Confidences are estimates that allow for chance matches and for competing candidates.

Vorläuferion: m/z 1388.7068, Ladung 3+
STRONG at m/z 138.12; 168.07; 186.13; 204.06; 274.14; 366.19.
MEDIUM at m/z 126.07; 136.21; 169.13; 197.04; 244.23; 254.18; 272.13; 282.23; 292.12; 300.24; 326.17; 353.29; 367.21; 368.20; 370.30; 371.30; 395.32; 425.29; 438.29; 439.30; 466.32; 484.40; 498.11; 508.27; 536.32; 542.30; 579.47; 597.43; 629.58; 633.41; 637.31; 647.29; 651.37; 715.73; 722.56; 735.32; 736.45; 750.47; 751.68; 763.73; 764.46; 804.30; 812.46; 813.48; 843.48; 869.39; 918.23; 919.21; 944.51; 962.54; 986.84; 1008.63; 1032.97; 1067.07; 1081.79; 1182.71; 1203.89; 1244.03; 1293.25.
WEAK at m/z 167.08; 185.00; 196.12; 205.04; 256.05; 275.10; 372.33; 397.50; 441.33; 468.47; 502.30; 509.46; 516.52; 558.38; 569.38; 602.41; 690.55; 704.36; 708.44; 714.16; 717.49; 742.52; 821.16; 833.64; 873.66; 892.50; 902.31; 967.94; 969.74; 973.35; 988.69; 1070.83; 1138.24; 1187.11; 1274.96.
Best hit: LASVLLYSDYGIGEVPVEPLDVPLPSTIRPAS(ph)PVAGS(ph)PK (0.90); or LASVLLYSDYGIGEVPVEPLDVPLPS(ph)TIRPASPVAGS(ph)PK (0.05)
Modified residues: phosphorylation on S32 and phosphorylation on S37; Elemental formula: C184H297N43O62P2; Calculated monoisotopic mass: 4163.0884 Da; Intensity explained: 19%; Protein: Bifunctional coenzyme A synthase (COASY, Q13057); Location: 147-185; Protein's organism: Homo sapiens; Precursor neutral mass: 4163.099 Da; Order not shown by the fragments: L1-S3, Y7-D9, Y10-G11, I12-P19, L20-P30, P33-S37, P38-K39
Ion assignments, assuming the first:
Imm-Y	136.21
y2	244.23
b3-H2O	254.18
b3	272.13
b4-H2O	353.29
y4-H3PO4	370.30
b4	371.30
b4 iso1	372.33
y5-H3PO4	441.33
b5-H2O	466.32
b5	484.40
b6-H2O	579.47
b6	597.43
y7	735.32
y7 iso1	736.45
b7-H2O	742.52
y8	902.31
b9	962.54
y9	973.35
y20 2+	1081.79
b11	1182.71

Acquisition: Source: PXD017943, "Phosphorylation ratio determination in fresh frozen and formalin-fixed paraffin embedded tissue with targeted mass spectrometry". Species sampled: Homo sapiens. Sample conditions: material: formalin-fixed paraffin-embedded brain tissue; clinical group: glioblastoma multiforme. The spectra were recorded on Orbitrap Fusion Lumos. Fragments were measured at unit resolution, so match them within 0.5 m/z.